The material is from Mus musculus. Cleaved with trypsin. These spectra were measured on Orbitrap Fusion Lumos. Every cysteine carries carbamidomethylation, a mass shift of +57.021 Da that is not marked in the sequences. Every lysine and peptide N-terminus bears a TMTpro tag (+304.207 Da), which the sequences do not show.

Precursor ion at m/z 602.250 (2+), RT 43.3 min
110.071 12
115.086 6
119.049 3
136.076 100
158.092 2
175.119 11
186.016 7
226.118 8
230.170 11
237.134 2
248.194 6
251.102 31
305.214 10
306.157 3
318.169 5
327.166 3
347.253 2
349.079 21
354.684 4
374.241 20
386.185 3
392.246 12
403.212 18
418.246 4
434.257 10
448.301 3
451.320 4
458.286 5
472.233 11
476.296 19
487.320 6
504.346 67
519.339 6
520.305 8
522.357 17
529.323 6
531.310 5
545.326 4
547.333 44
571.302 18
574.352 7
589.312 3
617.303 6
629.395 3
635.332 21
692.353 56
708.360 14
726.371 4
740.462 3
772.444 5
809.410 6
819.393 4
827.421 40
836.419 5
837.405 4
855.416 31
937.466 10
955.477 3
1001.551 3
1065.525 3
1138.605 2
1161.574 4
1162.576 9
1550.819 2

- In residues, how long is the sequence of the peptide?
  Number of residues: 7.

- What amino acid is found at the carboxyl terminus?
  S (serine).

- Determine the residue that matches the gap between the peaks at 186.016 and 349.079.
  Gap: 163.063 | Match: tyrosine (Y) | Residue mass: 163.063

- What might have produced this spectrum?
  {"SQDGYYS[Phospho]": 0.98}

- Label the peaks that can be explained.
  136.076: Imm-Y | 186.016: y1 | 251.102: y2-H3PO4 | 305.214: cleaved tag | 349.079: y2 | 392.246: b1 | 520.305: b2 | 635.332: b3 | 692.353: b4 | 827.421: a5 | 837.405: b5-H2O | 855.416: b5

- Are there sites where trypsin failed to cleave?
  Missed cleavages: none.

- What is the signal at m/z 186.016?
  The signal at m/z 186.016 is annotated y1: the last residue (S), charge 1+.

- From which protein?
  ATP-dependent DNA/RNA helicase DHX36 (Dhx36, Q8VHK9), residues 995 to 1001.

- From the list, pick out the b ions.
  b1, b2, b3, b4 and b5.